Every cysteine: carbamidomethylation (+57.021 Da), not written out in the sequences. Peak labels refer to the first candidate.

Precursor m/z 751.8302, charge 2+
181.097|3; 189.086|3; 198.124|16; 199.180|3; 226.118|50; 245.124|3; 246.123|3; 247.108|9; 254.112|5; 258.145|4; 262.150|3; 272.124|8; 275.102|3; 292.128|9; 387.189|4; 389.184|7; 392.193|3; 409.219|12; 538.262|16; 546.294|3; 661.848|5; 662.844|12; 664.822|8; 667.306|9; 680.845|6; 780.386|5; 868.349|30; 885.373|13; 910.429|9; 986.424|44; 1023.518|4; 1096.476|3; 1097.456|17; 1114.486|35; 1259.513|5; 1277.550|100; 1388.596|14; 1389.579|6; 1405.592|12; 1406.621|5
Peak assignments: 262.150 y2, 409.219 y3, 538.262 y4, 667.306 y5, 885.373 y6, 986.424 y7, 1114.486 y8, 1277.550 y9, 1405.592 y10, 226.118 b2, 389.184 b3, 245.124 y2-NH3, 392.193 y3-NH3, 868.349 y6-NH3, 1096.476 y8-H2O, 1097.456 y8-NH3, 198.124 a2, 292.128 QY internal
Candidates:
- PQYQTW[Dioxidation]EEFSR: probable, 90%
Monoisotopic mass: 1501.6474 Da; Mass error: -1.0 ppm; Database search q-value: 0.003; Precursor neutral mass: 1501.646 Da; Order taken from the database: S10-R11

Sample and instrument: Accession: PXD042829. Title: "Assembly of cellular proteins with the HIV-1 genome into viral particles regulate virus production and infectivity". The sample material stems from Homo sapiens. Sample conditions: strain: SupT1; material: Flag immunoprecipitate from cell lysate. Digestion of the proteins employed trypsin. Instrument for these spectra: Q Exactive. Peaks come from MaxQuant's processed lists, in which most multiply charged fragments are given as 1+.